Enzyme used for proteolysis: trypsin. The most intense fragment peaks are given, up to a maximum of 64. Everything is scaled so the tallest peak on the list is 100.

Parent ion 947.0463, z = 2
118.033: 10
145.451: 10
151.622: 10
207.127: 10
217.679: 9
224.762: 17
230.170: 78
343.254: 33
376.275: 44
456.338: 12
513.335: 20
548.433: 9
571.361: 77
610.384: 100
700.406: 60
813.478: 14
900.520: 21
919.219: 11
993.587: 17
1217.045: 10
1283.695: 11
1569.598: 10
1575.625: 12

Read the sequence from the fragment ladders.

The precursor sits at m/z 947.0463 with charge 2+, so the neutral mass is 1892.078 Da.

y ions in order from the C-terminus, measured from water plus a proton (19.018):
y1 376.275: +357.257 = K(+229.16)
y2 513.335: +137.060 = H
y3 610.384: +97.049 = P
Final y -> MH+: 1282.70 = residues left unassigned

b series, N-terminal end first, starting from the mass of a proton (1.007):
b1 343.254: +342.247 = L/I with the terminal +229.16
b2 456.338: +113.084 = L/I
b3 571.361: +115.023 = D
b4 700.406: +129.045 = E
b5 813.478: +113.072 = L/I
b6 900.520: +87.042 = S
b ion 1283.695: +383.175 = residues left unassigned
What remains between the final b ion and the whole peptide (MH+, less water)? 591.38 = residues left unassigned

Result: [+229.1629]-LLDELS[383.175 Da]PHK[+229.1629], incomplete where a mass is shown. Read L as L or I.

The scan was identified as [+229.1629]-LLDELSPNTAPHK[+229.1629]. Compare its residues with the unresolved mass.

383.175 Da is PNTA, whose residues add up to 383.180.
Its calculated mass is 1892.077 Da, and the precursor gives 1892.078.

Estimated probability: 99%
Fragment annotation: 610.384 -> y3, 230.170 -> intact tag, 571.361 -> b3, 700.406 -> b4, 376.275 -> y1, 343.254 -> b1, 900.520 -> b6, 513.335 -> y2, 813.478 -> b5, 456.338 -> b2, 1283.695 -> b10